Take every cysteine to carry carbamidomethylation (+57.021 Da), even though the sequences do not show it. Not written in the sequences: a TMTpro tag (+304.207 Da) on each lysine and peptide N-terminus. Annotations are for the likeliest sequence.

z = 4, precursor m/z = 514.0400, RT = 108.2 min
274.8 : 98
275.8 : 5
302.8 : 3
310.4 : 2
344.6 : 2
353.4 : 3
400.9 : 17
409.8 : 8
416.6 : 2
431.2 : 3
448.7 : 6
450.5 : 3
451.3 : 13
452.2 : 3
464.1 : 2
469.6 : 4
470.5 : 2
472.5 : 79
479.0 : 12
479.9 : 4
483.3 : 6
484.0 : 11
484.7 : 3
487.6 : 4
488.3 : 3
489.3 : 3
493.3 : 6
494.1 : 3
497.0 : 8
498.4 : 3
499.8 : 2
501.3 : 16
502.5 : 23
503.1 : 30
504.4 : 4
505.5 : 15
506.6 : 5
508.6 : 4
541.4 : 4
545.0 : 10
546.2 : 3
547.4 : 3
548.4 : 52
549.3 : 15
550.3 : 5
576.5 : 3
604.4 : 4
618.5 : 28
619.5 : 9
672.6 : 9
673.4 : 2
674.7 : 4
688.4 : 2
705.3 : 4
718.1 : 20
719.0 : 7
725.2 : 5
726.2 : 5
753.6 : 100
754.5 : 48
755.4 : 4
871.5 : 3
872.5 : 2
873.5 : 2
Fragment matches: y1 at 451.3, y2 at 548.4, y2(2+) at 274.8, y7(2+) at 545.0, y8(2+) at 618.5, b2 at 505.5, b3 at 604.4, b10(2+) at 718.1, b11(2+) at 753.6, b7-18(2+) at 503.1, a3 at 576.5, y1 isotope at 452.2, b2 isotope at 506.6, y2 isotope at 549.3
First choice: TVVTIFGHDCAPK (99%)
Modifications: only the fixed ones
Molecular formula: C80[13C]14H151N19[15N]4O25S
Calculated monoisotopic mass: 2052.1323 Da
Precursor mass error: -0.7 ppm
Explained intensity: 51%
Bond coverage: 7 of 12
Observed mass: 2052.131 Da

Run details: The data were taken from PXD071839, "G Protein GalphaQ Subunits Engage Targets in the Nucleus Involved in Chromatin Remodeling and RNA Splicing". organism=Homo sapiens. Recorded for this sample: strain: HEK293A; material: cells; extract: streptavidin pulldown of biotinylated proteins; multiplexed conditions: Galphaq(Q209L)-TurboID, Galphaq(wild type)-TurboID, TurboID-CaaX control. The peptides come from proteins digested with trypsin. Instrument: Orbitrap Fusion, CID. Fragments were measured at unit resolution, so match them within 0.5 m/z.